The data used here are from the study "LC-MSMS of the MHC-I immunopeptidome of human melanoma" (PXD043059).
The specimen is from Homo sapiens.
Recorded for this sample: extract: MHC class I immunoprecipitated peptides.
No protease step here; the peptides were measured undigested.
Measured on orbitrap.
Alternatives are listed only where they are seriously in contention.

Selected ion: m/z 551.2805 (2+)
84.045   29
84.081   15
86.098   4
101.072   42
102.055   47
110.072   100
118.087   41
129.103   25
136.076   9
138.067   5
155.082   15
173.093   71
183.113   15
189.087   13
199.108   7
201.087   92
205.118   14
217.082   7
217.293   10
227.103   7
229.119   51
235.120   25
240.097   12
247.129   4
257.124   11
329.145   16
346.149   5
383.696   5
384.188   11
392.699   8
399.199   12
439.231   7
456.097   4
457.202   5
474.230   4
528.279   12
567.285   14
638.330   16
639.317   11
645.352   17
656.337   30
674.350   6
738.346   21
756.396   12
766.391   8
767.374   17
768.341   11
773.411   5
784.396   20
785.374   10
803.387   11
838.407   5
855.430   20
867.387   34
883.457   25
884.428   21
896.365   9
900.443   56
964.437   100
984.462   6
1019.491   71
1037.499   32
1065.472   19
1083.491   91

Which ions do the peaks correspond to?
[(118.087, "y1 +V"), (247.129, "y2 +E"), (645.352, "y6"), (773.411, "y7 +Q"), (201.087, "b2 +AE"), (329.145, "b3 +Q"), (457.202, "b4 +Q"), (656.337, "b6 +KA"), (784.396, "b7 +Q"), (392.699, "b7^2"), (855.430, "b8 +A"), (984.462, "b9 +E"), (229.119, "y2-18"), (756.396, "y7-17"), (883.457, "y8-18"), (567.285, "b5-18"), (638.330, "b6-18"), (639.317, "b6-17"), (766.391, "b7-18"), (767.374, "b7-17"), (383.696, "b7-18^2"), (384.188, "b7-17^2"), (838.407, "b8-17"), (173.093, "a2"), (84.045, "imm(E-18)"), (84.081, "imm(K-17)"), (101.072, "imm(Q)"), (102.055, "imm(E)")]

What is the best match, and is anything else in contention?
  AEQQKAQAEV [secure]

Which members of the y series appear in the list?
y1, y2, y6 and y7.

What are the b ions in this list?
b2, b3, b4, b6, b7, b8 and b9.

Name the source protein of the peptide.
Plectin (PLEC, Q15149), residues 1161 to 1170.